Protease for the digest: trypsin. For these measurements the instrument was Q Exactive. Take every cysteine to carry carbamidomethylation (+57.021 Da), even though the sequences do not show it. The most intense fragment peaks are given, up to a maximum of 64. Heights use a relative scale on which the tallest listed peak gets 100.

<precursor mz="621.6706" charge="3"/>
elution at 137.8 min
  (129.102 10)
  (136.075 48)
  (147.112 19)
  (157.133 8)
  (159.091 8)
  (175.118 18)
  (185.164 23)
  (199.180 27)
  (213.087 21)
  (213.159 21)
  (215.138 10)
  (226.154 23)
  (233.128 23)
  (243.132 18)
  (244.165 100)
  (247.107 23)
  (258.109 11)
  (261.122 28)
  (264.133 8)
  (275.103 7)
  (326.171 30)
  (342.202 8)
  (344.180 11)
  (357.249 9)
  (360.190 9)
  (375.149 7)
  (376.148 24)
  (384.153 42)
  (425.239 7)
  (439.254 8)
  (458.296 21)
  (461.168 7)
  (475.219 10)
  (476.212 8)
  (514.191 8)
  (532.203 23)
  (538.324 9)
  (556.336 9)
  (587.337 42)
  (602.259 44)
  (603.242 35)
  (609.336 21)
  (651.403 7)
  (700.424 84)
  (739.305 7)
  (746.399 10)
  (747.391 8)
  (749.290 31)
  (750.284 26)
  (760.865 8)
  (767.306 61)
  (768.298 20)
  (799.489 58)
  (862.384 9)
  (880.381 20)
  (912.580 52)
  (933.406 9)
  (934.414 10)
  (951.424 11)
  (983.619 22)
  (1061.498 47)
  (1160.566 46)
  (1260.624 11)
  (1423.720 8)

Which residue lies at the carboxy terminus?
Lysine (K)

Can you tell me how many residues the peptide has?
It contains 17 residues.

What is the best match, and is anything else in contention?
QYGEAAMLSLVLETLPK (prob. 99%)

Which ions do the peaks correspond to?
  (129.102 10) y1-H2O
  (136.075 48) imm(Y)
  (147.112 19) y1
  (157.133 8) unassigned
  (159.091 8) unassigned
  (175.118 18) unassigned
  (185.164 23) internal LV-CO
  (199.180 27) unassigned
  (213.087 21) unassigned
  (213.159 21) internal LV
  (215.138 10) internal TL
  (226.154 23) y2-H2O
  (233.128 23) unassigned
  (243.132 18) internal LE
  (244.165 100) y2
  (247.107 23) unassigned
  (258.109 11) internal GEA
  (261.122 28) unassigned
  (264.133 8) a2
  (275.103 7) b2-NH3
  (326.171 30) internal LET-H2O
  (342.202 8) y6-NH3²⁺
  (344.180 11) internal LET
  (357.249 9) y3
  (360.190 9) unassigned
  (375.149 7) unassigned
  (376.148 24) unassigned
  (384.153 42) unassigned
  (425.239 7) unassigned
  (439.254 8) unassigned
  (458.296 21) y4
  (461.168 7) b4-NH3
  (475.219 10) unassigned
  (476.212 8) unassigned
  (514.191 8) unassigned
  (532.203 23) b5-NH3
  (538.324 9) unassigned
  (556.336 9) unassigned
  (587.337 42) y5
  (602.259 44) b6-H2O
  (603.242 35) b6-NH3
  (609.336 21) unassigned
  (651.403 7) unassigned
  (700.424 84) y6
  (739.305 7) unassigned
  (746.399 10) unassigned
  (747.391 8) unassigned
  (749.290 31) unassigned
  (750.284 26) unassigned
  (760.865 8) unassigned
  (767.306 61) unassigned
  (768.298 20) unassigned
  (799.489 58) y7
  (862.384 9) unassigned
  (880.381 20) unassigned
  (912.580 52) y8
  (933.406 9) b9-H2O
  (934.414 10) b9-H2O+i
  (951.424 11) b9
  (983.619 22) unassigned
  (1061.498 47) unassigned
  (1160.566 46) unassigned
  (1260.624 11) unassigned
  (1423.720 8) unassigned
Another precursor seems to contribute: ILDPYVVGEEHYTVAR/3 at m/z 620.99, with y1 175.118, b4 439.254, y5 609.336, y9 1061.498, y10 1160.566